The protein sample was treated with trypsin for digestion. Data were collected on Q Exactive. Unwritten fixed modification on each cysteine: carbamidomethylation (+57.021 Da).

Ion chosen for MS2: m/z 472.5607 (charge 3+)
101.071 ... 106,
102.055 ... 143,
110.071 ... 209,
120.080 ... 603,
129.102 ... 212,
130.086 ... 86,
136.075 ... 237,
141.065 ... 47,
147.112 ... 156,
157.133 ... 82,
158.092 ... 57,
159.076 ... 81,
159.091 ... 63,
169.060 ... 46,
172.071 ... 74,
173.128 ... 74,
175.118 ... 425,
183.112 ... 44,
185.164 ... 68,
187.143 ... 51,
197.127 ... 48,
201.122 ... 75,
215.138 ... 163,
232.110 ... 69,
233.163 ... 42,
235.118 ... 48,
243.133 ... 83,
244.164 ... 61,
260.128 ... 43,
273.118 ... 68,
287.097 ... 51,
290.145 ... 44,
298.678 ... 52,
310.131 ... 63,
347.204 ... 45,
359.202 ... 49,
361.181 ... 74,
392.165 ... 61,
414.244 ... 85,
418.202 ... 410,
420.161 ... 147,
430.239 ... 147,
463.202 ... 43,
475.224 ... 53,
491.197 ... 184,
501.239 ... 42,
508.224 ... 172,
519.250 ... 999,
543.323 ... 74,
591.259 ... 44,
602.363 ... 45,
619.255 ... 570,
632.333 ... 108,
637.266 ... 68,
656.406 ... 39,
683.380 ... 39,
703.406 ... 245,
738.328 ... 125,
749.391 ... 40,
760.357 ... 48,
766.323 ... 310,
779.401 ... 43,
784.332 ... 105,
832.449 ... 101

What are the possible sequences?
1) EGGGHAQFITGADR	99%

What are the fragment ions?
  519.250 y5
  120.080 imm F
  619.255 b7-H2O
  175.118 y1
  418.202 y4
  766.323 b8-H2O
  110.071 imm H
  491.197 b6-H2O
  215.138 internal IT
  420.161 b5-H2O
  102.055 a1
  632.333 y6
  101.071 imm Q
  784.332 b8
  159.076 a2
  172.071 internal GGG
  361.181 y3
  637.266 b7
  273.118 y2-NH3
  310.131 b7-H2O^2+
  158.092 y1-NH3
  187.143 internal IT-CO
  197.127 internal IT-H2O
  169.060 b2-H2O
  290.145 y2
  779.401 y7
  260.128 y5^2+
  501.239 y5-H2O

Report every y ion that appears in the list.
y1, y2, y3, y4, y5, y6 and y7.